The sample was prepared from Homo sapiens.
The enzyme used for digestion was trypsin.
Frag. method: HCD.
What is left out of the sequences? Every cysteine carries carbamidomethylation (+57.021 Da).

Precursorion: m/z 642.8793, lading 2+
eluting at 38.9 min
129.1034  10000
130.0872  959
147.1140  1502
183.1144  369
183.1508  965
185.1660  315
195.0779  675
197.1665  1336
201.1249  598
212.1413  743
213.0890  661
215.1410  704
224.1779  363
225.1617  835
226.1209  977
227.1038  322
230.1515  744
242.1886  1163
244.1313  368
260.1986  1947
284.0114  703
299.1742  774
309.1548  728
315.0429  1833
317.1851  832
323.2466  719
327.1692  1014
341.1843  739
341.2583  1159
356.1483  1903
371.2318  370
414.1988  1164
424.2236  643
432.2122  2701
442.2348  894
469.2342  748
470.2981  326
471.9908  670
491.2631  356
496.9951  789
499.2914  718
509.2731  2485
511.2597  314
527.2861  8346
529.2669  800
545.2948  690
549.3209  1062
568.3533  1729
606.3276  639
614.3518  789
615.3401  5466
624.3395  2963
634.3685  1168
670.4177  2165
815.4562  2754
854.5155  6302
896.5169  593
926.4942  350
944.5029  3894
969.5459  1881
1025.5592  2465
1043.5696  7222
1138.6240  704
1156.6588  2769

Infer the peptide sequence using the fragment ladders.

A neutral mass of 1283.744 Da follows from the precursor at m/z 642.8793 with charge 2+.

y ladder (C-terminus first), start = water + proton (19.018):
y1 147.1140: +128.0962 = K
y2 260.1986: +113.0846 = L/I
y 615.3401: +355.1415 = an unresolved gap
y 815.4562: +200.1161 = a gap that could be L/I + S, or T + V
y 944.5029: +129.0467 = E
y 1043.5696: +99.0667 = V
y 1156.6588: +113.0892 = L/I
The last y ion falls 128.09 short of MH+, which corresponds to K

b series, read from the N-terminus, starting from a proton (1.007):
b2 242.1886: +241.1813 = a gap that could be K + L/I
b3 341.2583: +99.0697 = V
b4 470.2981: +129.0398 = E
b6 670.4177: +200.1196 = a gap that could be L/I + S, or T + V
b8 896.5169: +226.0992 = a gap that could be E + P
b9 1025.5592: +129.0423 = E
Last b ion to whole peptide (MH+, less water): 241.18 = a gap that could be K + L/I

Combined: KLVE{200.1196}{226.0992}ELK. These steps give only the mass of each gap. Read L as L or I.

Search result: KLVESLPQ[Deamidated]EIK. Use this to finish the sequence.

SL accounts for the 200.1196 gap (calc. 200.116).
PQ[Deamidated] accounts for the 226.0992 gap (calc. 226.095).
The whole peptide comes to 1283.734 Da, against 1283.744 measured.

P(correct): 0.99
Ions assigned:
129.1034 → y1-H2O
130.0872 → y1-NH3
147.1140 → y1
224.1779 → b2-H2O
225.1617 → b2-NH3
242.1886 → b2
260.1986 → y2
323.2466 → b3-H2O
341.2583 → b3
356.1483 → PQ[Deamidated]E internal
371.2318 → y3-H2O
469.2342 → LPQ[Deamidated]E internal
470.2981 → b4
615.3401 → y5
634.3685 → parent-NH3++
670.4177 → b6
815.4562 → y7
896.5169 → b8
926.4942 → y8-H2O
944.5029 → y8
1025.5592 → b9
1043.5696 → y9
1156.6588 → y10